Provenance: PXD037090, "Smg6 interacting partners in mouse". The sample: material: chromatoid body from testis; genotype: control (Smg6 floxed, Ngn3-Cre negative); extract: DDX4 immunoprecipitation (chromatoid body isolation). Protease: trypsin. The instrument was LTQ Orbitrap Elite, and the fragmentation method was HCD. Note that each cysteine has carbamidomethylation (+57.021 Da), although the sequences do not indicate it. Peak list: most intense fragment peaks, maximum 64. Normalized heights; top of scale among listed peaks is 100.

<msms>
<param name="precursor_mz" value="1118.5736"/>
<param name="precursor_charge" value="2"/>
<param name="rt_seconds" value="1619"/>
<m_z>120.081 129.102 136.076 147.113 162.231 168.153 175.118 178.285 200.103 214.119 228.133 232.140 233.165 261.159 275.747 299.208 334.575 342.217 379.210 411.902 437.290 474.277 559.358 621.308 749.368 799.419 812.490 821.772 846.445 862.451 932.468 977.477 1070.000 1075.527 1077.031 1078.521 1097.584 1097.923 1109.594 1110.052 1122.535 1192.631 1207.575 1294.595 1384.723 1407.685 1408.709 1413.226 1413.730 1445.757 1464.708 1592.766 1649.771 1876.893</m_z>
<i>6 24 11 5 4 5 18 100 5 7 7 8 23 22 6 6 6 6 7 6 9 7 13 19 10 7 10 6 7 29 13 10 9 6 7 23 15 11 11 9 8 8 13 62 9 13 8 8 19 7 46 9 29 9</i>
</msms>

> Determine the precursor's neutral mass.
2235.133 Da, i.e. (m/z − 1.00728) × 2.

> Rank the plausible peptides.
LFVGGLGQGISETDLQNQFGR
Confidence in the match: 99%

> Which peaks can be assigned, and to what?
1294.595 y11, 1464.708 y13, 862.451 y7, 1649.771 y15, 233.165 a2, 1078.521 y9, 261.159 b2, 621.308 y5, 175.118 y1, 1207.575 y10, 1407.685 y12, 977.477 y8, 749.368 y6, 1592.766 y14, 1110.052 p-NH3++, 1876.893 y18, 232.140 y2, 379.210 y3, 228.133 int GGL, 214.119 int VGG, 474.277 b5, 120.081 immonium F, 342.217 b3-H2O

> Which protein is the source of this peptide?
Nucleolar protein 8 (Nol8, Q3UHX0), residues 10 to 30.

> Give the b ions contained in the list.
b2 and b5.

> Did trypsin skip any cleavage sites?
Zero missed sites.

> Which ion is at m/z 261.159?
At m/z 261.159 the ion is b2, which denotes the first 2 residues (LF), charge 1+.